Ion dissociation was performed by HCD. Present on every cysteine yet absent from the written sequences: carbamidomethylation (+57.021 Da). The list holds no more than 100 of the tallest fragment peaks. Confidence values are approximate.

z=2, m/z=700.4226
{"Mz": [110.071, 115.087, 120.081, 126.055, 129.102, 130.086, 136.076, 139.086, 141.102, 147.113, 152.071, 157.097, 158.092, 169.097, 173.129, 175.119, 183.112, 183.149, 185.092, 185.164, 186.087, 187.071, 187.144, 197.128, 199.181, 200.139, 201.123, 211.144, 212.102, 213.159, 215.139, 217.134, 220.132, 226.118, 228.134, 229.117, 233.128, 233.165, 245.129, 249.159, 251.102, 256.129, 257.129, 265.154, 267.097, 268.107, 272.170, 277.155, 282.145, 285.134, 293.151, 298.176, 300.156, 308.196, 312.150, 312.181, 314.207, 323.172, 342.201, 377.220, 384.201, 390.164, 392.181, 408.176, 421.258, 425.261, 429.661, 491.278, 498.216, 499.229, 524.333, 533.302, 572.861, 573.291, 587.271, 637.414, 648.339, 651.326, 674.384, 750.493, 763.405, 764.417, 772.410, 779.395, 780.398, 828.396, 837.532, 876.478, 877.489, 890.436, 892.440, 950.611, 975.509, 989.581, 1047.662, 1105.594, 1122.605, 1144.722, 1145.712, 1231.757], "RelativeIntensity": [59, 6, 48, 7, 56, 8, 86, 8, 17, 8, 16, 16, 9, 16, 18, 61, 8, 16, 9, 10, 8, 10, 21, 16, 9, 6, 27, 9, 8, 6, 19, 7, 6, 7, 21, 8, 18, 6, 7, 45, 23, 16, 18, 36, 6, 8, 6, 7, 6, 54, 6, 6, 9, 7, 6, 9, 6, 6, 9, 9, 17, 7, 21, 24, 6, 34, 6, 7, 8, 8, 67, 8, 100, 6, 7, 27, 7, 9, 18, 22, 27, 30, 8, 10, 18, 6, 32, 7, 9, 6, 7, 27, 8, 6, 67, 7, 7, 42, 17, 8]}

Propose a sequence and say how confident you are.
{"PASPPLSLLVLHR": "very high, 99%"}

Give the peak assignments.
175.119 is y1, 312.181 is y2, 425.261 is y3, 524.333 is y4, 637.414 is y5, 750.493 is y6, 837.532 is y7, 950.611 is y8, 1047.662 is y9, 1144.722 is y10, 572.861 is y10^2, 1231.757 is y11, 169.097 is b2, 256.129 is b3, 158.092 is y1-17, 141.102 is a2, 228.134 is a3, 282.145 is SPP internal, 298.176 is PLS internal, 308.196 is PPL internal, 314.207 is LSL internal, 110.071 is H immonium

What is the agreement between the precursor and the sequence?
Compared with the calculated m/z (700.4246), the error amounts to -2.9 ppm.

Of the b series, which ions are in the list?
b2 and b3.